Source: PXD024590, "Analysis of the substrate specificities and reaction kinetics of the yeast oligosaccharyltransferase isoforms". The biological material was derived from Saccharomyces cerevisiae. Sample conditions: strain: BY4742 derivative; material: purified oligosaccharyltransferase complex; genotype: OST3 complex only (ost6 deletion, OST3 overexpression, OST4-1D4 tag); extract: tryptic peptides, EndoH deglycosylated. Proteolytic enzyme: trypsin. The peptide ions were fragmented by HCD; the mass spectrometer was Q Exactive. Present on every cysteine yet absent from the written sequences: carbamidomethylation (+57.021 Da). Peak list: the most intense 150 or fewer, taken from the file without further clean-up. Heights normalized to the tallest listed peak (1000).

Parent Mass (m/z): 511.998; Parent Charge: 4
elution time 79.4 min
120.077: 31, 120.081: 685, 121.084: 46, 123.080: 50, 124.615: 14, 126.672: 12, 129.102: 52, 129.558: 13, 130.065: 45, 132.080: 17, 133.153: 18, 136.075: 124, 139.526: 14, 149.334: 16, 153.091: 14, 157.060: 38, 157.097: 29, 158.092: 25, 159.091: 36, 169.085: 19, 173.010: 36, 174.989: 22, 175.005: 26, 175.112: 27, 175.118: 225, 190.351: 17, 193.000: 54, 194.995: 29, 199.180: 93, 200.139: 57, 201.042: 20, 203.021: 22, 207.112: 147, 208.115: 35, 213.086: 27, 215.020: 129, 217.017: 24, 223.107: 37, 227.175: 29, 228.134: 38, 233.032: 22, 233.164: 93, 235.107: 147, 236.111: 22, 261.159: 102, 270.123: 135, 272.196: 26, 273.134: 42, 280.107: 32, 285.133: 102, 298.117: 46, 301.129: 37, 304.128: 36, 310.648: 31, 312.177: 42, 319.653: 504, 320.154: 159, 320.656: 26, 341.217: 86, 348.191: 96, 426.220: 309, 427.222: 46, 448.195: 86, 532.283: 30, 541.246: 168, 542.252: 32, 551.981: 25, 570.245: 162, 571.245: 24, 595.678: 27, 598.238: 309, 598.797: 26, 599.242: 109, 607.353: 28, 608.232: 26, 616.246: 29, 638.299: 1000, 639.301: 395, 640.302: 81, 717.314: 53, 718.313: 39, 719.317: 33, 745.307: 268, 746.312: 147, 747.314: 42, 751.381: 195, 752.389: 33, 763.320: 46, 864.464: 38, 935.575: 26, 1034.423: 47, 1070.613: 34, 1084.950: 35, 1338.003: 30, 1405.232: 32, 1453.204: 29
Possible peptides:
  EWYHFPSSFLLPDNHR | secure, 99%
PTMs: none
Share of listed intensity explained: 76%
Cleavages seen: 9 of 15
Assigned peaks:
175.12 y1
312.18 y2
426.22 y3
541.25 y4
638.30 y5
319.65 y5^2
751.38 y6
864.46 y7
616.25 b4
763.32 b5
158.09 y1-NH3
310.65 y5-H2O^2
298.12 b2-H2O
598.24 b4-H2O
745.31 b5-H2O
199.18 internal-LL-CO
207.11 internal-SF-CO
213.09 internal-PD
227.18 internal-LL
233.16 internal-FL-CO
235.11 internal-SF
261.16 internal-FL
273.13 internal-YH-CO
285.13 internal-HF
301.13 internal-YH
348.19 internal-SFL
448.20 internal-YHF
120.08 immonium F
136.08 immonium Y
159.09 immonium W
121.08 immonium F isotope
208.12 internal-SF-CO isotope
236.11 internal-SF isotope
320.15 y5^2 isotope
320.66 y5^2 2nd isotope
427.22 y3 isotope
542.25 y4 isotope
599.24 b4-H2O isotope
639.30 y5 isotope
640.30 y5 2nd isotope
746.31 b5-H2O isotope
747.31 b5-H2O 2nd isotope
752.39 y6 isotope